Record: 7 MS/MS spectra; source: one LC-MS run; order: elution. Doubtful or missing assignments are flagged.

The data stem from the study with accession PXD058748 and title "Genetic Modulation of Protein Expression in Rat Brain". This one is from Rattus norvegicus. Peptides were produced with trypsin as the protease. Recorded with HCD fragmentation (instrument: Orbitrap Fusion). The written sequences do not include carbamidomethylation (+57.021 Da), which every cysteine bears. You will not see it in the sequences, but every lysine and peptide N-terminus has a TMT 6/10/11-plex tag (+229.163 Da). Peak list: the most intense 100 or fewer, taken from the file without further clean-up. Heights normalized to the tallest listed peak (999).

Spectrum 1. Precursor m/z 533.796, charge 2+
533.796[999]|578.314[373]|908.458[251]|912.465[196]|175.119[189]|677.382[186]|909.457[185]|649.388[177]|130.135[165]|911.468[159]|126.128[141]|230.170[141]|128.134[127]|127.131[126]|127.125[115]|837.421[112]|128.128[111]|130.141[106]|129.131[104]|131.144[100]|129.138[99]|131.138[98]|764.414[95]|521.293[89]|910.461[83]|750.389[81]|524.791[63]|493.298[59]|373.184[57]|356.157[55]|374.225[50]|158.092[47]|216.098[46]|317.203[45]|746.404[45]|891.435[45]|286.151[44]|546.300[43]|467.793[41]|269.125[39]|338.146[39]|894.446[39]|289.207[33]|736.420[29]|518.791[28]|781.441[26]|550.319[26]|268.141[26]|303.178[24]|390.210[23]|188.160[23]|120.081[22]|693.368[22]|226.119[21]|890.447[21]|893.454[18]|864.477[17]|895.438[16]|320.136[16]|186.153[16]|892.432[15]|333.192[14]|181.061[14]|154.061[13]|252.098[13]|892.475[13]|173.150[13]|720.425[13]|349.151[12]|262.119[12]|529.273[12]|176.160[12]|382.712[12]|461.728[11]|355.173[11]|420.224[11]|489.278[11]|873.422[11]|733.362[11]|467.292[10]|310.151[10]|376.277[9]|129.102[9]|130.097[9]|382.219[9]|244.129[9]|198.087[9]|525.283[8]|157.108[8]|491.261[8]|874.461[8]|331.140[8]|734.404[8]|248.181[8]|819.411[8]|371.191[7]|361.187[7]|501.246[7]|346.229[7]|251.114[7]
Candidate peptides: {"SGFGVSQR": "99%"}
Backbone bonds with an ion: 7 of 7; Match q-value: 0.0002
Fragment matches:
- 175.119: y1
- 303.178: y2
- 390.210: y3
- 489.278: y4
- 546.300: y5
- 693.368: y6
- 750.389: y7
- 317.203: b1
- 374.225: b2
- 521.293: b3
- 578.314: b4
- 677.382: b5
- 764.414: b6
- 892.475: b7
- 157.108: y1-H2O
- 158.092: y1-NH3
- 286.151: y2-NH3
- 373.184: y3-NH3
- 529.273: y5-NH3
- 733.362: y7-NH3
- 746.404: b6-H2O
- 874.461: b7-H2O
- 289.207: a1
- 346.229: a2
- 493.298: a3
- 550.319: a4
- 649.388: a5
- 736.420: a6
- 864.477: a7
- 524.791: precursor-H2O 2+
- 525.283: precursor-NH3 2+
- 533.796: precursor 2+
- 198.087: int. SQ-H2O
- 216.098: int. SQ
- 226.119: int. GVS-H2O
- 244.129: int. GVS
- 262.119: int. GFG
- 361.187: int. GFGV
- 120.081: imm F
- 230.170: tag ion
- 126.128: reporter ion
- 127.125: reporter ion
- 127.131: reporter ion
- 128.128: reporter ion
- 128.134: reporter ion
- 129.131: reporter ion
- 129.138: reporter ion
- 130.135: reporter ion
- 130.141: reporter ion
- 131.138: reporter ion
- 131.144: reporter ion

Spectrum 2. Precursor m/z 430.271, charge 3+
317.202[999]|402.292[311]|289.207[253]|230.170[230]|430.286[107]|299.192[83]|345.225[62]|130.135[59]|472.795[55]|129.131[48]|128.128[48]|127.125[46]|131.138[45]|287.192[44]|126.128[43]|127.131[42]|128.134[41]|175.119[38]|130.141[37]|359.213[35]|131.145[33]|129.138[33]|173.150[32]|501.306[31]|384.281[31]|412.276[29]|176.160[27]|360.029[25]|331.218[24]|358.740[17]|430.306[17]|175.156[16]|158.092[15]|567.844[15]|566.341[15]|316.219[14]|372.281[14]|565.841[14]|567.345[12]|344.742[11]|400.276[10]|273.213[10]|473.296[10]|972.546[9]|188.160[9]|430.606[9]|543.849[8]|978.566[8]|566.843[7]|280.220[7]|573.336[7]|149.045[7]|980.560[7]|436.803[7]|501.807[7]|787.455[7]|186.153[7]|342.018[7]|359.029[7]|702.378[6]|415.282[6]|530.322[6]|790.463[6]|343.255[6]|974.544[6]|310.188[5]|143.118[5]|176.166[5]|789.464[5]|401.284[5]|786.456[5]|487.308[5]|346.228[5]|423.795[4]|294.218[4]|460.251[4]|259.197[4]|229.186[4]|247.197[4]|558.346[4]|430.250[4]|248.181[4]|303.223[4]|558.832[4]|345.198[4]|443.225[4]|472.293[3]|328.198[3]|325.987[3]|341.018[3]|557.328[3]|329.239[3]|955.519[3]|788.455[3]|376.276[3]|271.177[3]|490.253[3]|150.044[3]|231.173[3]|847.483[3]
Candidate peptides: {"KELDGLR": "75%", "EDKLGIR": "15%"}
Fragment matches for the leading candidate:
- 175.119: y1
- 345.225: y3
- 460.251: y4
- 573.336: y5
- 702.378: y6
- 294.218: b1 2+
- 358.740: b2 2+
- 415.282: b3 2+
- 472.795: b4 2+
- 501.306: b5 2+
- 158.092: y1-NH3
- 271.177: y2-NH3
- 328.198: y3-NH3
- 443.225: y4-NH3
- 230.170: tag ion
- 126.128: reporter ion
- 127.125: reporter ion
- 127.131: reporter ion
- 128.128: reporter ion
- 128.134: reporter ion
- 129.131: reporter ion
- 129.138: reporter ion
- 130.135: reporter ion
- 130.141: reporter ion
- 131.138: reporter ion
- 131.145: reporter ion
- 231.173: tag ion isotope
- 346.228: y3 isotope
- 473.296: b4 2+ isotope
- 501.807: b5 2+ isotope

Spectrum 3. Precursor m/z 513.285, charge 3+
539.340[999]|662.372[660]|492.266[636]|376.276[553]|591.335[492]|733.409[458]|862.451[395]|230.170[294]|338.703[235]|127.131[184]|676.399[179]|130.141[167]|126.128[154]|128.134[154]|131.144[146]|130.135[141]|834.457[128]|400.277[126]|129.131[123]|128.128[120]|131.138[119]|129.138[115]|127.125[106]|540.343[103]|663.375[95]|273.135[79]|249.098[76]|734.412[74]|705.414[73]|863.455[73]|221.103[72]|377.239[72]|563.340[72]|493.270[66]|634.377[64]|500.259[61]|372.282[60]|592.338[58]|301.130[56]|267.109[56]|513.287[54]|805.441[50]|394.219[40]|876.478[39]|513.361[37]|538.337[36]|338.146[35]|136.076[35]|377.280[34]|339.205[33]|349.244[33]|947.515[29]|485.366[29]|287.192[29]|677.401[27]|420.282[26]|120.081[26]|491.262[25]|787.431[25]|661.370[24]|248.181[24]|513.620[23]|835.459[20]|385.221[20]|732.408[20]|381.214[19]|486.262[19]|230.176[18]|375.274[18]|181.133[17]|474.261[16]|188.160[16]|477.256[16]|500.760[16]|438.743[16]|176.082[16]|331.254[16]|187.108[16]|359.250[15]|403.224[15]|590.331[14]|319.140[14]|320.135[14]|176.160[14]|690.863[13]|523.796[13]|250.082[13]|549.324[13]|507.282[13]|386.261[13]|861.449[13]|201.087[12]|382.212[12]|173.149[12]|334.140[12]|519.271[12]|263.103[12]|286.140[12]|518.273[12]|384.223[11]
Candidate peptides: {"FDVAAEHYK": "99%"}
Backbone bonds with an ion: 8 of 8; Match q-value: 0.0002
Fragment matches:
- 376.276: y1
- 539.340: y2
- 676.399: y3
- 338.703: y3 2+
- 805.441: y4
- 403.224: y4 2+
- 876.478: y5
- 438.743: y5 2+
- 947.515: y6
- 474.261: y6 2+
- 523.796: y7 2+
- 377.239: b1
- 492.266: b2
- 591.335: b3
- 662.372: b4
- 733.409: b5
- 862.451: b6
- 500.259: b7 2+
- 359.250: y1-NH3
- 787.431: y4-H2O
- 394.219: y4-H2O 2+
- 349.244: a1
- 563.340: a3
- 634.377: a4
- 705.414: a5
- 834.457: a6
- 507.282: precursor-H2O 3+
- 513.287: precursor 3+
- 201.087: int. AE
- 249.098: int. EH-H2O
- 267.109: int. EH
- 273.135: int. HY-CO
- 286.140: int. DVA
- 301.130: int. HY
- 320.135: int. AEH-H2O
- 338.146: int. AEH
- 120.081: imm F
- 136.076: imm Y
- 230.170: tag ion
- 126.128: reporter ion
- 127.125: reporter ion
- 127.131: reporter ion
- 128.128: reporter ion
- 128.134: reporter ion
- 129.131: reporter ion
- 129.138: reporter ion
- 130.135: reporter ion
- 130.141: reporter ion
- 131.138: reporter ion
- 131.144: reporter ion
- 339.205: y3 2+ isotope
- 377.280: y1 isotope
- 493.270: b2 isotope
- 500.760: b7 2+ isotope
- 513.620: precursor 3+ isotope
- 540.343: y2 isotope
- 592.338: b3 isotope
- 663.375: b4 isotope
- 677.401: y3 isotope
- 734.412: b5 isotope
- 835.459: a6 isotope
- 863.455: b6 isotope

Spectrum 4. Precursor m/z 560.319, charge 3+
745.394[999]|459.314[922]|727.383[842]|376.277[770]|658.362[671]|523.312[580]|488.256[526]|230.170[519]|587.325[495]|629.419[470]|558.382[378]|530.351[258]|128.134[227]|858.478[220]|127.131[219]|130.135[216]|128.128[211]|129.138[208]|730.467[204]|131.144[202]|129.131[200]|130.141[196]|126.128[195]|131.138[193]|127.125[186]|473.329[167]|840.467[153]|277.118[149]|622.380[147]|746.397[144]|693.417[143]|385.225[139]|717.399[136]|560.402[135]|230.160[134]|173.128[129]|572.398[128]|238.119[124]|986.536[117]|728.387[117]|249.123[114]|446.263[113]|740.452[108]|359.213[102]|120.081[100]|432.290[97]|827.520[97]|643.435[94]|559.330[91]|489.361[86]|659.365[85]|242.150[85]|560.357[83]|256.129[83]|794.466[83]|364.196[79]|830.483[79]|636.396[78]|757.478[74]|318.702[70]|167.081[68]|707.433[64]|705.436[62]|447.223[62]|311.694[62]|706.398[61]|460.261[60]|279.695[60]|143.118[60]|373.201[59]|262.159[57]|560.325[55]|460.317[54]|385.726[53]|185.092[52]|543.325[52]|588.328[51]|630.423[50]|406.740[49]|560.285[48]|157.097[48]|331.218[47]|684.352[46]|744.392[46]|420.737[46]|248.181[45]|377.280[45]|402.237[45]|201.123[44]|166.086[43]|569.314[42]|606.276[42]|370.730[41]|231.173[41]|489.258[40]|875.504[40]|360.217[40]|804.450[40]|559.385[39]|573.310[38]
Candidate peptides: {"EEVASLQAVM[+15.9949]K": "99%"}
Backbone bonds with an ion: 10 of 10; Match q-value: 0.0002
Fragment matches:
- 376.277: y1
- 523.312: y2
- 262.159: y2 2+
- 622.380: y3
- 311.694: y3 2+
- 693.417: y4
- 359.213: b1
- 488.256: b2
- 587.325: b3
- 658.362: b4
- 745.394: b5
- 858.478: b6
- 986.536: b7
- 459.314: y2-CH4SO
- 230.160: y2-CH4SO 2+
- 558.382: y3-CH4SO
- 279.695: y3-CH4SO 2+
- 629.419: y4-CH4SO
- 757.478: y5-CH4SO
- 804.450: y5-NH3
- 569.314: b3-H2O
- 727.383: b5-H2O
- 840.467: b6-H2O
- 331.218: a1
- 460.261: a2
- 717.399: a5
- 830.483: a6
- 560.325: precursor 3+
- 173.128: int. SL-CO
- 201.123: int. SL
- 242.150: int. LQ
- 230.170: tag ion
- 126.128: reporter ion
- 127.125: reporter ion
- 127.131: reporter ion
- 128.128: reporter ion
- 128.134: reporter ion
- 129.131: reporter ion
- 129.138: reporter ion
- 130.135: reporter ion
- 130.141: reporter ion
- 131.138: reporter ion
- 131.144: reporter ion
- 231.173: tag ion isotope
- 360.217: b1 isotope
- 377.280: y1 isotope
- 460.317: y2-CH4SO isotope
- 489.258: b2 isotope
- 559.385: y3-CH4SO isotope
- 588.328: b3 isotope
- 630.423: y4-CH4SO isotope
- 659.365: b4 isotope
- 728.387: b5-H2O isotope
- 746.397: b5 isotope

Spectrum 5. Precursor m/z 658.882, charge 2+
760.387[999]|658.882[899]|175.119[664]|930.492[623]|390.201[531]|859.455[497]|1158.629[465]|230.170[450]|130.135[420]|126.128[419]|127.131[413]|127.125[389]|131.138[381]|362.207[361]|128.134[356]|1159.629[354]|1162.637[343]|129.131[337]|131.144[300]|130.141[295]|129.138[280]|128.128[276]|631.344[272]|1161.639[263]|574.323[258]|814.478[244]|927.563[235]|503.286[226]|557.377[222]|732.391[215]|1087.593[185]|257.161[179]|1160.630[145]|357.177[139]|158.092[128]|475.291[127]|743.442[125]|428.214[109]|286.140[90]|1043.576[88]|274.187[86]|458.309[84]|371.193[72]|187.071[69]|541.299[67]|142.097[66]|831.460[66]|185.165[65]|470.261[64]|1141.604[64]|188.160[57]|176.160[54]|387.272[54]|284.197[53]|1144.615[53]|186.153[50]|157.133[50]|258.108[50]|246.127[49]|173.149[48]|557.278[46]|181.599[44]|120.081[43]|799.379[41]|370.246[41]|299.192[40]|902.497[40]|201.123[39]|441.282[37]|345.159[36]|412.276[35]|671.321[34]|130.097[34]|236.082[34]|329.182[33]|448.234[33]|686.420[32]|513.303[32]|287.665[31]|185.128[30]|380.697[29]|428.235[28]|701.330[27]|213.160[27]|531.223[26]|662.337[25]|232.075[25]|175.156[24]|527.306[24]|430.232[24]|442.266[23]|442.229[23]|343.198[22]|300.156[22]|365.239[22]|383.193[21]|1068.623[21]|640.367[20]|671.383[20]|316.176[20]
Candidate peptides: {"CIAGEVAIVR": "99%"}
Backbone bonds with an ion: 9 of 9; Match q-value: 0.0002
Fragment matches:
- 175.119: y1
- 274.187: y2
- 387.272: y3
- 458.309: y4
- 557.377: y5
- 686.420: y6
- 743.442: y7
- 814.478: y8
- 927.563: y9
- 390.201: b1
- 503.286: b2
- 574.323: b3
- 631.344: b4
- 760.387: b5
- 859.455: b6
- 930.492: b7
- 1043.576: b8
- 158.092: y1-NH3
- 257.161: y2-NH3
- 370.246: y3-NH3
- 441.282: y4-NH3
- 362.207: a1
- 475.291: a2
- 732.391: a5
- 831.460: a6
- 902.497: a7
- 658.882: precursor 2+
- 157.133: int. IA-CO
- 185.128: int. IA
- 185.165: int. IV-CO
- 187.071: int. GE
- 213.160: int. IV
- 258.108: int. AGE
- 284.197: int. VAI
- 286.140: int. GEV
- 300.156: int. EVA
- 357.177: int. AGEV
- 371.193: int. IAGE
- 230.170: tag ion
- 126.128: reporter ion
- 127.125: reporter ion
- 127.131: reporter ion
- 128.128: reporter ion
- 128.134: reporter ion
- 129.131: reporter ion
- 129.138: reporter ion
- 130.135: reporter ion
- 130.141: reporter ion
- 131.138: reporter ion
- 131.144: reporter ion

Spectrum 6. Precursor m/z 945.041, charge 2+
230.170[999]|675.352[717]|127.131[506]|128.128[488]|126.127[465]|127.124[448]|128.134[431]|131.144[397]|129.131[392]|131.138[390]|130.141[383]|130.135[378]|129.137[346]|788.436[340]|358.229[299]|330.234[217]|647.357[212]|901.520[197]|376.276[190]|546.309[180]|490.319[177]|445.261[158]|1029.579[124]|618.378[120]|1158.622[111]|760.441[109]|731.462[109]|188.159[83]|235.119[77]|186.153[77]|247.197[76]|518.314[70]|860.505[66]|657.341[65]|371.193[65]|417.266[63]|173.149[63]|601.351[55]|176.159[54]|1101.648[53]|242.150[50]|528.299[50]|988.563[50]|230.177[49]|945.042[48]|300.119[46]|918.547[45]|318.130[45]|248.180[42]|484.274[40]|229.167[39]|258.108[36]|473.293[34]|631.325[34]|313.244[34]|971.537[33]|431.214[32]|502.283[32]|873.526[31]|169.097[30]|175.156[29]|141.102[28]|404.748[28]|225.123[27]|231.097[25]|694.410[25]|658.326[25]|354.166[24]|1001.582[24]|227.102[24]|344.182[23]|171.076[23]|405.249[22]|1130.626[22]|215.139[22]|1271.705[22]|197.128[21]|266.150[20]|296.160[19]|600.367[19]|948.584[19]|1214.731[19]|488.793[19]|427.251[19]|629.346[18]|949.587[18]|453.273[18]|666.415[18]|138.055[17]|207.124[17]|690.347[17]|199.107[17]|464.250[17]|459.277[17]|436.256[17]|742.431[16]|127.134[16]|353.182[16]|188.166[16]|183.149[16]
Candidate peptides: {"QSTEILQELQNK": "99%"}
Backbone bonds with an ion: 11 of 11; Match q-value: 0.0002
Fragment matches:
- 376.276: y1
- 490.319: y2
- 618.378: y3
- 731.462: y4
- 860.505: y5
- 988.563: y6
- 1101.648: y7
- 1214.731: y8
- 358.229: b1
- 445.261: b2
- 546.309: b3
- 675.352: b4
- 788.436: b5
- 901.520: b6
- 1029.579: b7
- 1158.622: b8
- 1271.705: b9
- 473.293: y2-NH3
- 600.367: y3-H2O
- 601.351: y3-NH3
- 971.537: y6-NH3
- 427.251: b2-H2O
- 528.299: b3-H2O
- 657.341: b4-H2O
- 658.326: b4-NH3
- 330.234: a1
- 417.266: a2
- 518.314: a3
- 647.357: a4
- 760.441: a5
- 873.526: a6
- 1001.582: a7
- 1130.626: a8
- 945.042: precursor 2+
- 231.097: int. TE
- 242.150: int. LQ
- 258.108: int. QE
- 300.119: int. STE-H2O
- 318.130: int. STE
- 344.182: int. TEI
- 353.182: int. LQE-H2O
- 371.193: int. LQE
- 431.214: int. STEI
- 484.274: int. EILQ
- 230.170: tag ion
- 126.127: reporter ion
- 127.124: reporter ion
- 127.131: reporter ion
- 127.134: reporter ion
- 128.128: reporter ion
- 128.134: reporter ion
- 129.131: reporter ion
- 129.137: reporter ion
- 130.135: reporter ion
- 130.141: reporter ion
- 131.138: reporter ion
- 131.144: reporter ion

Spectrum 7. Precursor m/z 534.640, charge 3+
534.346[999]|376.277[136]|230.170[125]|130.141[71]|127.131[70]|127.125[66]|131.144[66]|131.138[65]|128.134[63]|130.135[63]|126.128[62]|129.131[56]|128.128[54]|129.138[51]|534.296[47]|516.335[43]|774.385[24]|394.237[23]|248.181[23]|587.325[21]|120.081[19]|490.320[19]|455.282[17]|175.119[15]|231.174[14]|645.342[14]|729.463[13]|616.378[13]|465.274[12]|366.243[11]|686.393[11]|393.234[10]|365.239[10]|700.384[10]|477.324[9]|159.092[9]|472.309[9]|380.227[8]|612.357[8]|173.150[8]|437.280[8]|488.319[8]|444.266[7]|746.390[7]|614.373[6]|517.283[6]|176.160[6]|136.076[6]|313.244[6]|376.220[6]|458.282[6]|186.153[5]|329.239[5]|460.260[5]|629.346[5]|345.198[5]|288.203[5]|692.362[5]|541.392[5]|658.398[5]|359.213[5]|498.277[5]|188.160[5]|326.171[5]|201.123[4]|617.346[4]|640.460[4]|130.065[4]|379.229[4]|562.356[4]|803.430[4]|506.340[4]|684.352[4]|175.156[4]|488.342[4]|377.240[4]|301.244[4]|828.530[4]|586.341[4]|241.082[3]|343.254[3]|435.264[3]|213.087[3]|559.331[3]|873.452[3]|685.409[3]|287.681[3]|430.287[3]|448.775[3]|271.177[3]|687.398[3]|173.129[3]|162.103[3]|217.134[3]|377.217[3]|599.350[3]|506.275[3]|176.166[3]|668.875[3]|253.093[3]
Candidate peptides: {"ETGQEVLQSLIR": "99%"}
Backbone bonds with an ion: 10 of 11; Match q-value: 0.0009
Fragment matches:
- 175.119: y1
- 288.203: y2
- 488.319: y4
- 616.378: y5
- 729.463: y6
- 828.530: y7
- 359.213: b1
- 460.260: b2
- 517.283: b3
- 645.342: b4
- 774.385: b5
- 873.452: b6
- 271.177: y2-NH3
- 599.350: y5-NH3
- 617.346: a4
- 746.390: a5
- 230.170: tag ion
- 126.128: reporter ion
- 127.125: reporter ion
- 127.131: reporter ion
- 128.128: reporter ion
- 128.134: reporter ion
- 129.131: reporter ion
- 129.138: reporter ion
- 130.135: reporter ion
- 130.141: reporter ion
- 131.138: reporter ion
- 131.144: reporter ion
- 231.174: tag ion isotope